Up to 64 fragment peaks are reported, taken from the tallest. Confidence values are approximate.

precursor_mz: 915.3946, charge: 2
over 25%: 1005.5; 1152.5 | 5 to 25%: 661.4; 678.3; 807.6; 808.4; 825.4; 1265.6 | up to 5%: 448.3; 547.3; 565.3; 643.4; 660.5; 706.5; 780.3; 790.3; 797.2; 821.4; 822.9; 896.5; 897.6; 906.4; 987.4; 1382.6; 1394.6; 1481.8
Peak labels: 448.3 -> y4, 821.4 -> y7 +DEE, 1005.5 -> y9 +PS, 1152.5 -> y10 +F, 1265.6 -> y11 +L, 1394.6 -> y12 +E, 1481.8 -> y13 +S, 822.9 -> y14++ +Y, 565.3 -> b5, 678.3 -> b6 +L, 825.4 -> b7 +F, 1382.6 -> b12, 987.4 -> y9-H2O, 547.3 -> b5-H2O, 660.5 -> b6-H2O, 661.4 -> b6-NH3, 807.6 -> b7-H2O, 808.4 -> b7-NH3
Sequence: ANYSELFPSDEESADR
P(correct): 0.99
Alternative assignments: none
Modified residues: none
Molecular formula: C77H112N20O32
Theoretical neutral mass: 1828.7752 Da
Precursor mass error: -0.3 ppm
Explained intensity: 93%
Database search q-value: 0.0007
Observed mass: 1828.775 Da

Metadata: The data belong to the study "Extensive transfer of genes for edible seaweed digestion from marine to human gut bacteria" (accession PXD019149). The sample was taken from Bacteroides thetaiotaomicron. The sample: strain: 3731. Digested with trypsin. Instrument and fragmentation method: LTQ Orbitrap Classic, CID. Fragment tolerance: 0.5 m/z.